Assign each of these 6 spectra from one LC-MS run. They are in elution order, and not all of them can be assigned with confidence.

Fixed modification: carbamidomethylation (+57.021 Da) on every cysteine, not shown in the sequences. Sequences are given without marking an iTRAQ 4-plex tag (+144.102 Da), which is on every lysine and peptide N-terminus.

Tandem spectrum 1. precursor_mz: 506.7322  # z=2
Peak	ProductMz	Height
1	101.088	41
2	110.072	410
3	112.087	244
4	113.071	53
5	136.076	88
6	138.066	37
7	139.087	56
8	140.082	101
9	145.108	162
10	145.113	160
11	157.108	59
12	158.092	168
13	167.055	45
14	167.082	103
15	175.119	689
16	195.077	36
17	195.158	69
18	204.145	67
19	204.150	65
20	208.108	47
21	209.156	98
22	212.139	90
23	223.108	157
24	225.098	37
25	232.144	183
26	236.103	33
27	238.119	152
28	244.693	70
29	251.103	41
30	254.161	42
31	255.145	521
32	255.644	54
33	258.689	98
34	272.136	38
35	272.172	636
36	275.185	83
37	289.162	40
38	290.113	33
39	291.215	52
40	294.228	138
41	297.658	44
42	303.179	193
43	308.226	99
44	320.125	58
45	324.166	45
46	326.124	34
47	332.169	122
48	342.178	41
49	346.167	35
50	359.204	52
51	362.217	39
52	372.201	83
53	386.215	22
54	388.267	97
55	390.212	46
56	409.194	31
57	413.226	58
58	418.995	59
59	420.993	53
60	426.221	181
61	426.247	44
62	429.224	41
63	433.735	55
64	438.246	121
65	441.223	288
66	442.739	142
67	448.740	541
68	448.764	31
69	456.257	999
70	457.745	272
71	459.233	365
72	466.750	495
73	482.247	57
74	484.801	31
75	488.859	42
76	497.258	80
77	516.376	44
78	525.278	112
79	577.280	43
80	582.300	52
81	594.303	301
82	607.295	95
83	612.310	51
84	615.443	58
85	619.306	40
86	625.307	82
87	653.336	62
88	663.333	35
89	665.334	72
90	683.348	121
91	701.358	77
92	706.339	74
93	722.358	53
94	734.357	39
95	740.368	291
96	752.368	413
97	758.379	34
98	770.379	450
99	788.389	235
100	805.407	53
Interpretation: SASS(+79.97)PSPR (confidence 0.98)
Precursor error: -1.0 ppm
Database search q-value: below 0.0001
From protein: E3 ubiquitin-protein ligase TRIP12 (Trip12, G5E870)
Protein positions: 236-243
Interpreted peaks: [(112.087, "imm R-NH3"), (145.108, "cleaved tag"), (157.108, "y1-H2O"), (158.092, "y1-NH3"), (175.119, "y1"), (204.145, "a1"), (232.144, "b1"), (254.161, "y2-H2O"), (255.145, "y2-NH3"), (272.172, "y2"), (275.185, "a2"), (303.179, "b2"), (342.178, "y3-NH3"), (359.204, "y3"), (362.217, "a3"), (372.201, "b3-H2O"), (390.212, "b3"), (438.246, "y4-H2O"), (456.257, "y4"), (457.745, "parent-H3PO4^2+"), (459.233, "b4-H3PO4"), (525.278, "y5-H3PO4"), (612.310, "y6-H3PO4"), (683.348, "y7-H3PO4"), (740.368, "b7-H3PO4")]

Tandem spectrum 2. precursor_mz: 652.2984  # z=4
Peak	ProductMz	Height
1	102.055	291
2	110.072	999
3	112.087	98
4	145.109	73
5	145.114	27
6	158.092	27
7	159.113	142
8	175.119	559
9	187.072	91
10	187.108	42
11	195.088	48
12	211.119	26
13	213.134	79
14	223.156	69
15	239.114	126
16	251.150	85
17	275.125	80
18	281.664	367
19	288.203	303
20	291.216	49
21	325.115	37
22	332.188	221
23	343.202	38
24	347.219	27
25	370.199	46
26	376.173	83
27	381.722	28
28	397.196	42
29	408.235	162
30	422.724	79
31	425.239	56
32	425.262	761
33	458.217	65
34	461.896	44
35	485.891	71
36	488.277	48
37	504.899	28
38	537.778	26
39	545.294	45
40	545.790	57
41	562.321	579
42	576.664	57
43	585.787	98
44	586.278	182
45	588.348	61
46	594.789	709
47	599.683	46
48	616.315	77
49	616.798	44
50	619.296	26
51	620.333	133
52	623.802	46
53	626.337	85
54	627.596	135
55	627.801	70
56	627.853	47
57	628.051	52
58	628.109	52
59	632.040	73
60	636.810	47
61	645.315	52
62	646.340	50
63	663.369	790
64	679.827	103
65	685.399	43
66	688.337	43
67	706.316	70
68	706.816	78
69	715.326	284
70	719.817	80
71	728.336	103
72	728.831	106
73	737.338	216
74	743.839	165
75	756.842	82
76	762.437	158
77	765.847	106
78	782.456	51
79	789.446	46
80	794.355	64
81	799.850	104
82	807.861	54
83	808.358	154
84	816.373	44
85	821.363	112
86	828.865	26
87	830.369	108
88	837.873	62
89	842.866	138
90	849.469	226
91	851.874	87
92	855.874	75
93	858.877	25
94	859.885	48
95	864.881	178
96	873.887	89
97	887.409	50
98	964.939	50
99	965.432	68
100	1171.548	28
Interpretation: ERREEQTDTS(+79.97)DGESVTHHIR (confidence 0.80); or ERREEQTDT(+79.97)SDGESVTHHIR (confidence 0.15)
The doubt is over which residue is modified.
From protein: Guanine nucleotide-binding protein-like 1 (Gnl1, P36916)
Protein positions: 42-61
Interpreted peaks for the first candidate: [(102.055, "imm E"), (110.072, "imm H"), (112.087, "imm R-NH3"), (145.109, "cleaved tag"), (158.092, "y1-NH3"), (159.113, "internal-SV-CO"), (175.119, "y1"), (187.072, "internal-GE"), (187.108, "internal-SV"), (211.119, "internal-TH-CO"), (213.134, "y3^2+"), (223.156, "internal-HI-CO"), (239.114, "internal-TH"), (251.150, "internal-HI"), (275.125, "internal-HH"), (281.664, "y4^2+"), (288.203, "y2"), (332.188, "y5^2+"), (376.173, "internal-THH"), (381.722, "y6^2+"), (408.235, "y3-NH3"), (422.724, "b5^2+"), (425.239, "y7^2+"), (425.262, "y3"), (545.294, "y4-NH3"), (562.321, "y4"), (585.787, "b8-H2O^2+"), (586.278, "b8-NH3^2+"), (594.789, "b8^2+"), (627.801, "parent-H3PO4^4+"), (628.051, "parent-H3PO4^4+ isotope"), (645.315, "b9^2+"), (646.340, "y5-NH3"), (663.369, "y5"), (679.827, "b10-H3PO4^2+"), (737.338, "b11-H3PO4^2+"), (762.437, "y6"), (765.847, "b12-H3PO4^2+"), (830.369, "b13-H3PO4^2+"), (849.469, "y7"), (873.887, "b14-H3PO4^2+"), (1171.548, "b8-NH3")]

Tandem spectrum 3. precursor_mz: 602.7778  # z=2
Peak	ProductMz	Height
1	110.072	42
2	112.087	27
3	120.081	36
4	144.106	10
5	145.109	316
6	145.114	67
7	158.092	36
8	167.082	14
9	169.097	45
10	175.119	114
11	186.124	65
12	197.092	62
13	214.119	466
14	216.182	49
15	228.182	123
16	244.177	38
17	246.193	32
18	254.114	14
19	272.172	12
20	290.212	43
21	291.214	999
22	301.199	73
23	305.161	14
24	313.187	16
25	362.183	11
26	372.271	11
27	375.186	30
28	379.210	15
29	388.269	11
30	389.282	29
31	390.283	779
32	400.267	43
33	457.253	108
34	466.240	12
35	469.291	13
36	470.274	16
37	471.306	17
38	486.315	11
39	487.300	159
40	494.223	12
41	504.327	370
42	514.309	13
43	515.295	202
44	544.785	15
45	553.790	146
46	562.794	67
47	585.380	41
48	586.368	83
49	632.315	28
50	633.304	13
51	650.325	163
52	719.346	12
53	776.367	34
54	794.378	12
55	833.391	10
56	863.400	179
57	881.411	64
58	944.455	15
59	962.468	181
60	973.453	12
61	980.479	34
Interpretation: VS(+79.97)GSPSSGFR (confidence 0.50); or VSGS(+79.97)PSSGFR (confidence 0.50)
The doubt is over which residue is modified.
From protein: Neurofilament medium polypeptide (Nefm, P08553)
Protein positions: 27-36
Interpreted peaks for the first candidate: [(112.087, "imm R-NH3"), (120.081, "imm F"), (145.109, "cleaved tag"), (158.092, "y1-NH3"), (175.119, "y1"), (216.182, "a1"), (244.177, "b1"), (305.161, "y2-NH3"), (362.183, "y3-NH3"), (379.210, "y3"), (457.253, "b4-H3PO4"), (466.240, "y4"), (553.790, "parent-H3PO4^2+"), (632.315, "y6-H2O"), (633.304, "y6-NH3"), (650.325, "y6"), (719.346, "y7-H2O"), (776.367, "y8-H2O"), (794.378, "y8"), (863.400, "y9-H3PO4")]

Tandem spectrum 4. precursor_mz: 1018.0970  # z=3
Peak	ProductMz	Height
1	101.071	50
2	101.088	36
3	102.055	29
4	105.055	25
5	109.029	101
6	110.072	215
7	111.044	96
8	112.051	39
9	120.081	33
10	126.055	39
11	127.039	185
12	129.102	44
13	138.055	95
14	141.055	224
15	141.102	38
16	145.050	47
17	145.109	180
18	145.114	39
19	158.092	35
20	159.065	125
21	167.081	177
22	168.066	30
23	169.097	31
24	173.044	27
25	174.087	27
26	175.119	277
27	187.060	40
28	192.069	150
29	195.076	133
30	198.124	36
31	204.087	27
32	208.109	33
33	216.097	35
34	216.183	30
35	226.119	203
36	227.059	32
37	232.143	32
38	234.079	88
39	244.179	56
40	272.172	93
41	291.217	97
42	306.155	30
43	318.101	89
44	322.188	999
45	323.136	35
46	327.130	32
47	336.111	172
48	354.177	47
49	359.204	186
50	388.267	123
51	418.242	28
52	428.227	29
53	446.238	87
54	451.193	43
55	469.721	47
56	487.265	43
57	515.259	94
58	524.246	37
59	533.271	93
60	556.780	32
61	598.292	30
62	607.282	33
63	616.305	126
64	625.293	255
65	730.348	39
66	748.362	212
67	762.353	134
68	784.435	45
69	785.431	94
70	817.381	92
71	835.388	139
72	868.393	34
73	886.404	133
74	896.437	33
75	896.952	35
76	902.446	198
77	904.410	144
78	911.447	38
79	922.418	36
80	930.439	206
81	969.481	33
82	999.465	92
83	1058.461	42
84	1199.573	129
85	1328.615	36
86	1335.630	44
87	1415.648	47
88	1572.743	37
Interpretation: VDSSTNSSPS(+79.97)PQQSESLS(+79.97)PAHTSDFR (confidence 0.85); or VDSSTNSS(+79.97)PSPQQSESLS(+79.97)PAHTSDFR (confidence 0.10)
The doubt is over which residue is modified.
Precursor error: +2.4 ppm
From protein: B-cell CLL/lymphoma 7 protein family member B (Bcl7b, Q921K9)
Protein positions: 105-130
Interpreted peaks for the first candidate: [(101.071, "imm Q"), (102.055, "imm E"), (110.072, "imm H"), (120.081, "imm F"), (141.102, "internal-PA-CO"), (145.109, "cleaved tag"), (158.092, "y1-NH3"), (169.097, "internal-PA"), (175.119, "y1"), (198.124, "internal-PQ-CO"), (216.097, "internal-TN"), (216.183, "a1"), (226.119, "internal-PQ"), (244.179, "b1"), (306.155, "internal-PAH"), (322.188, "y2"), (354.177, "internal-PQQ"), (359.204, "b2"), (418.242, "a3"), (428.227, "b3-H2O"), (446.238, "b3"), (515.259, "b4-H2O"), (524.246, "y4"), (533.271, "b4"), (556.780, "y10-H3PO4^2+"), (607.282, "y5-H2O"), (616.305, "b5-H2O"), (625.293, "y5"), (730.348, "b6-H2O"), (748.362, "b6"), (762.353, "y6"), (817.381, "b7-H2O"), (835.388, "b7"), (904.410, "b8-H2O"), (922.418, "b8"), (930.439, "y8"), (999.465, "y9-H3PO4"), (1199.573, "y11-H3PO4"), (1328.615, "y12-H3PO4"), (1415.648, "y13-H3PO4")]

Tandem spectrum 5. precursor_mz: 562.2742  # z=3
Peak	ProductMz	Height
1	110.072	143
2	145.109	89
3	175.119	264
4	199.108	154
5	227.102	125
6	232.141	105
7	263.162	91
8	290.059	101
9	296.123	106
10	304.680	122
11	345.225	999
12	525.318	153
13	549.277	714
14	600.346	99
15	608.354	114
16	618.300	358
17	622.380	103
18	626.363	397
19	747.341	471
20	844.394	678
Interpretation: SLPTTVPES(+79.97)PNYR (confidence 0.99)
Precursor error: +1.0 ppm
From protein: La-related protein 1 (Larp1, Q6ZQ58)
Protein positions: 743-755
Interpreted peaks: [(145.109, "cleaved tag"), (175.119, "y1"), (199.108, "internal-PT"), (227.102, "internal-PE"), (232.141, "b1"), (345.225, "b2"), (525.318, "b4-H2O"), (549.277, "y4"), (618.300, "y5-H3PO4"), (626.363, "b5-H2O"), (747.341, "y6-H3PO4"), (844.394, "y7-H3PO4")]

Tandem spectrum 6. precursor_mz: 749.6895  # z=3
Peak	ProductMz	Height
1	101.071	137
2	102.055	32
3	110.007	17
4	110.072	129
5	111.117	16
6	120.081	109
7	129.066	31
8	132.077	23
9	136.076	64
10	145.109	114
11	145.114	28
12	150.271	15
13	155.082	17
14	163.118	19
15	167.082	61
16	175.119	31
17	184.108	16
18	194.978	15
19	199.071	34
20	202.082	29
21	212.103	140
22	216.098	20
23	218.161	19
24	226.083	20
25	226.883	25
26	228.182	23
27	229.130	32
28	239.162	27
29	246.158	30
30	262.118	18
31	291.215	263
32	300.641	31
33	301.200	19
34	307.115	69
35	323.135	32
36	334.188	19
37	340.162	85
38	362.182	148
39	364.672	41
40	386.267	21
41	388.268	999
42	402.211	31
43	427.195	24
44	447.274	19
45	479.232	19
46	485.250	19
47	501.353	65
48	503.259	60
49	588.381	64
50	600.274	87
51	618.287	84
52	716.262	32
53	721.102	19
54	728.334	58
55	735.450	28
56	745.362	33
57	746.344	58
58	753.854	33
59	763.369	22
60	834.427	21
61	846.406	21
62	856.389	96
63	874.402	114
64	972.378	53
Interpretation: TSS(+79.97)TDQQPNQSNFSLPK (confidence 0.45); or TS(+79.97)STDQQPNQSNFSLPK (confidence 0.40); or TSST(+79.97)DQQPNQSNFSLPK (confidence 0.15)
The doubt is over which residue is modified.
From protein: Rab11 family-interacting protein 1 (Rab11fip1, Q9D620)
Protein positions: 280-296
Interpreted peaks for the first candidate: [(101.071, "imm Q"), (120.081, "imm F"), (145.109, "cleaved tag"), (184.108, "internal-PN-CO"), (202.082, "internal-SN"), (212.103, "internal-PN"), (216.098, "internal-QS"), (218.161, "a1"), (246.158, "b1"), (262.118, "internal-NF"), (291.215, "y1"), (340.162, "internal-QPN"), (388.268, "y2"), (402.211, "b3-H3PO4"), (427.195, "internal-PNQS"), (501.353, "y3"), (503.259, "b4-H3PO4"), (588.381, "y4"), (618.287, "b5-H3PO4"), (716.262, "b5"), (735.450, "y5"), (746.344, "b6-H3PO4"), (874.402, "b7-H3PO4"), (972.378, "b7")]

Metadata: Sample source (organism): Mus musculus. The sample: material: primary astrocytes; extract: singly phosphorylated peptides; fraction: 2. Digestion: trypsin. Acquisition was done on Q Exactive.